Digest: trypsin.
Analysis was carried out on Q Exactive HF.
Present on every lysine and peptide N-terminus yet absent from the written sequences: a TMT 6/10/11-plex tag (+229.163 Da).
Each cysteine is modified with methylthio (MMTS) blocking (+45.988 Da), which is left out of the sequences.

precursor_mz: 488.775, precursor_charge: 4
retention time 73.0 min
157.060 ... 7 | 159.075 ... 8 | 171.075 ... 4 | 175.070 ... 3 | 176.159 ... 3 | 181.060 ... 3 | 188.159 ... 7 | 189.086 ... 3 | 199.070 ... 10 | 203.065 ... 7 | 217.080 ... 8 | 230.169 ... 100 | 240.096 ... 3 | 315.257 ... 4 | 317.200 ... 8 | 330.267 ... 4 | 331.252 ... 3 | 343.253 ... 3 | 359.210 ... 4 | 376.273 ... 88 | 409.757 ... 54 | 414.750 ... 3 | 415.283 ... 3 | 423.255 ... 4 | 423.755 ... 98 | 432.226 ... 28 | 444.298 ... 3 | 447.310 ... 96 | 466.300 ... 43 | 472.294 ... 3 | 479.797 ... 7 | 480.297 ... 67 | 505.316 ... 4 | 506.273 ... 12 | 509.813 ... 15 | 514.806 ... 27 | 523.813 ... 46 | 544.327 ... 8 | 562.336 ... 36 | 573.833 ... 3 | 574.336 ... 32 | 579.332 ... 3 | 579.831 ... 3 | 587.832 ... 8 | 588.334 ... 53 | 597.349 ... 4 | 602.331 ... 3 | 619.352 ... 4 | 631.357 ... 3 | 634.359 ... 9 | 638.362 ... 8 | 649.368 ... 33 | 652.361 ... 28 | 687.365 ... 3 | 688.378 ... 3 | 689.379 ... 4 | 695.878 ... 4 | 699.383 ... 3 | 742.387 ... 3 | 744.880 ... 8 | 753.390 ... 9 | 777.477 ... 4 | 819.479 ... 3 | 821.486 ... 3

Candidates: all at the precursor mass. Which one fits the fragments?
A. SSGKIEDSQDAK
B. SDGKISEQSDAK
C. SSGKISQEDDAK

(B)
Matching the b and y ions to the spectrum gives 9 for A, 13 for B and 10 for C.

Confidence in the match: near certain
Assigned peaks: 376.273 = y(1); 447.310 = y(2); 562.336 = y(3); 649.368 = y(4); 317.200 = b(1); 432.226 = b(2); 423.755 = b(4)++; 480.297 = b(5)++; 523.813 = b(6)++; 588.334 = b(7)++; 652.361 = b(8)++; 695.878 = b(9)++; 753.390 = b(10)++; 544.327 = y(3)-H2O; 631.357 = y(4)-H2O; 414.750 = b(4)-H2O++; 514.806 = b(6)-H2O++; 579.332 = b(7)-H2O++; 687.365 = b(9)-NH3++; 744.880 = b(10)-NH3++; 175.070 = internal SD-CO; 189.086 = internal SE-CO; 199.070 = internal SE-H2O; 203.065 = internal SD; 217.080 = internal SE; 415.283 = internal GK; 230.169 = whole tag; 579.831 = b(7)-H2O++ M+1